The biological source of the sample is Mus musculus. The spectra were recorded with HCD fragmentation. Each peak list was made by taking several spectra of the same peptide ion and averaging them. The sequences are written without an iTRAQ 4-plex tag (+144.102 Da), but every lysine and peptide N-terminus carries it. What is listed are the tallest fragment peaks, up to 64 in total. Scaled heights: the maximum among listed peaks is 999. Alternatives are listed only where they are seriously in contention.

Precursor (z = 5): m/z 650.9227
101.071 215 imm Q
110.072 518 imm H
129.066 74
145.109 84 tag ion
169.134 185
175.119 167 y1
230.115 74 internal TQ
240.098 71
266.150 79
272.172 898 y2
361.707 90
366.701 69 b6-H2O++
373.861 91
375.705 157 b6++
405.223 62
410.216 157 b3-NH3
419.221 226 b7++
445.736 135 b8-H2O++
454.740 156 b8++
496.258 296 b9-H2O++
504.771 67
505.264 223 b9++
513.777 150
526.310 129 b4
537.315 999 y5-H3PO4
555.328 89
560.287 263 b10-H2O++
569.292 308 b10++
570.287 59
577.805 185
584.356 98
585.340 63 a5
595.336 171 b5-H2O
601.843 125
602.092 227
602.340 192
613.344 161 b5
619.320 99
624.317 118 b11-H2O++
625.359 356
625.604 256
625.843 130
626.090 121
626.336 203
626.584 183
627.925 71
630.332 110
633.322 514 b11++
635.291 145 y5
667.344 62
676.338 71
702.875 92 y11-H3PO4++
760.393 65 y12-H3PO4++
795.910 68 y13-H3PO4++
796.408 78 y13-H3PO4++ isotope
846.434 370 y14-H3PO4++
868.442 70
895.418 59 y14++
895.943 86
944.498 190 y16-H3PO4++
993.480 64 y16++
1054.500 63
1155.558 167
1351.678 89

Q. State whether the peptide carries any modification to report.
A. Yes, this peptide has phosphorylation on S25.

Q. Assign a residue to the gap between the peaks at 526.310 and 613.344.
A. Gap: 87.034 | Match: serine (S) | Residue mass: 87.032

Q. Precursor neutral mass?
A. The calculation (m/z − 1.00728) × 5 returns 3249.577 Da.

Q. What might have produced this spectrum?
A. QGPVSHSATQQPVTADKQQSHDPVS[Phospho]PR - 0.99

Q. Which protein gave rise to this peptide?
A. WW domain-containing adapter protein with coiled-coil (Wac, Q924H7), residues 487 to 513.

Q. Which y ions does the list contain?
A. y1, y2, y5, y14 and y16.